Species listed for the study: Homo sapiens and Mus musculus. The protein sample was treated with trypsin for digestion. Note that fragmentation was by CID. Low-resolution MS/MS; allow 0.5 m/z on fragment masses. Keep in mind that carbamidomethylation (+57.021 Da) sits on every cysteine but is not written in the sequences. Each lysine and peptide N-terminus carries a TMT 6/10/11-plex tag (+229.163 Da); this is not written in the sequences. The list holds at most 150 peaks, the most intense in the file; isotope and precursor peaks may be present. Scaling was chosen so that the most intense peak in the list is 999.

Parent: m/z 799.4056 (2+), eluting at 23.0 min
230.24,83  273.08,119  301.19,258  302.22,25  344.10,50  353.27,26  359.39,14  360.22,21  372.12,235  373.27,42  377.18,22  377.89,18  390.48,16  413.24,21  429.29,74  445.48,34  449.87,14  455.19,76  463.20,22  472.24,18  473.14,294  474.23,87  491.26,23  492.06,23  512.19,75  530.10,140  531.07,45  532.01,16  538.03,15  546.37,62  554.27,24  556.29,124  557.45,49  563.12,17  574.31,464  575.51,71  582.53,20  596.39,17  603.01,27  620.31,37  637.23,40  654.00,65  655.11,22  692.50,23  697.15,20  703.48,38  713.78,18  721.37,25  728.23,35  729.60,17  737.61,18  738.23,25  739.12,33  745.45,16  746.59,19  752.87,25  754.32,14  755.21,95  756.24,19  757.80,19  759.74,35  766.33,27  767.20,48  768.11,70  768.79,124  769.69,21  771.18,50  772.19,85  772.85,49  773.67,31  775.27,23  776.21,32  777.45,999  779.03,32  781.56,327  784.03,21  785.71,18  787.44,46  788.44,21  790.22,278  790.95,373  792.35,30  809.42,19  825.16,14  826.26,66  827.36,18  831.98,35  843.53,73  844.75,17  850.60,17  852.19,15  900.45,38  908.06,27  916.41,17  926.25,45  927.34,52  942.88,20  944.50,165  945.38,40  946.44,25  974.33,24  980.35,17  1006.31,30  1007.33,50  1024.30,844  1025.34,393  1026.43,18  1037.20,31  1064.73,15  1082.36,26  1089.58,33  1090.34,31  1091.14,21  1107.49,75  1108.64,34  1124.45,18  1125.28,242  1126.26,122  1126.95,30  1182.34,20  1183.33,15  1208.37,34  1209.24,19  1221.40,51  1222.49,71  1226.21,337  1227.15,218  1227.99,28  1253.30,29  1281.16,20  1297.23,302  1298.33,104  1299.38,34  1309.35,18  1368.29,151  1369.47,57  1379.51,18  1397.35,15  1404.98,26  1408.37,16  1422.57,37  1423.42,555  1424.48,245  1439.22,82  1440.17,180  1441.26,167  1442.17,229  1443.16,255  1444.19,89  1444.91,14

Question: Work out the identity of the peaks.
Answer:
| m/z | ion |
|---|---|
| 377.18 | y3 +SDR |
| 491.26 | y4 +N |
| 654.00 | y5 +Y |
| 755.21 | y6 +T |
| 826.26 | y7 +A |
| 1024.30 | y9 +PT |
| 1125.28 | y10 +T |
| 1226.21 | y11 +T |
| 1297.23 | y12 +A |
| 301.19 | b1 +A |
| 372.12 | b2 +A |
| 473.14 | b3 +T |
| 574.31 | b4 +T |
| 772.19 | b6 +PT |
| 843.53 | b7 +A |
| 944.50 | b8 +T |
| 1221.40 | b10 +YN |
| 1423.42 | b12 +SD |
| 738.23 | y6-NH3 |
| 1006.31 | y9-H2O |
| 1007.33 | y9-NH3 |
| 1208.37 | y11-H2O |
| 556.29 | b4-H2O |
| 273.08 | a1 |
| 344.10 | a2 |
| 790.22 | prec-H2O++ |
| 373.27 | b2 iso1 |
| 474.23 | b3 iso1 |
| 557.45 | b4-H2O iso1 |
| 655.11 | y5 iso1 |
| 756.24 | y6 iso1 |
| 827.36 | y7 iso1 |
| 945.38 | b8 iso1 |
| 1025.34 | y9 iso1 |
| 1126.26 | y10 iso1 |
| 1209.24 | y11-H2O iso1 |
| 1227.15 | y11 iso1 |
| 1298.33 | y12 iso1 |
| 1424.48 | b12 iso1 |

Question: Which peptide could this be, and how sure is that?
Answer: AATTPTATYNSDR
Match confidence: 99%

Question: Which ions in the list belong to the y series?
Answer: y3, y4, y5, y6, y7, y9, y10, y11 and y12.

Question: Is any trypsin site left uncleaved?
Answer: Missed cleavages: none.